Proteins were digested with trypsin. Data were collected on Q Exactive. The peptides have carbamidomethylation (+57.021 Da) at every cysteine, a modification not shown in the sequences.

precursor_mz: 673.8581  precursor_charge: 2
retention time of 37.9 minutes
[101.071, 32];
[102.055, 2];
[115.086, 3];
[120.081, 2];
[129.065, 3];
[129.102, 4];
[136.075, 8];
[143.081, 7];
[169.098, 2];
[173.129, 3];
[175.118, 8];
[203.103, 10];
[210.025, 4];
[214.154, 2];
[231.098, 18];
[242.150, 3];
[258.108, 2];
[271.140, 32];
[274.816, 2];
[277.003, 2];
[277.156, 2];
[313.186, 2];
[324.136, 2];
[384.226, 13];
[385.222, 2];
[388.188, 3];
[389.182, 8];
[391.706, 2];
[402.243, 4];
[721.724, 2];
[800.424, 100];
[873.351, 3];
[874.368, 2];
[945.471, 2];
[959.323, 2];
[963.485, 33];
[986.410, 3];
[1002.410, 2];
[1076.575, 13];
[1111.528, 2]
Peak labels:
175.118  y_1 +R
402.243  y_4 +VGA
800.424  y_8
963.485  y_9 +Y
1076.575  y_10 +L
143.081  b_2 +AA
271.140  b_3 +Q
384.226  b_4 +L
945.471  b_9
385.222  y_4-NH3
391.706  y_8-H2O++
115.086  a_2
129.065  internal-GA
169.098  internal-PA
203.103  internal-TE-CO
214.154  internal-QL-CO
231.098  internal-TE
242.150  internal-QL
277.156  internal-LY
313.186  internal-AQL
101.071  Q immonium
102.055  E immonium
136.075  Y immonium
Possible sequences:
1. AAQLYPATEVGAR 99%
Chemical formula: C59H95N17O19
Theoretical neutral mass: 1345.6990 Da
Intensity explained: 86%
Precursor neutral mass: 1345.702 Da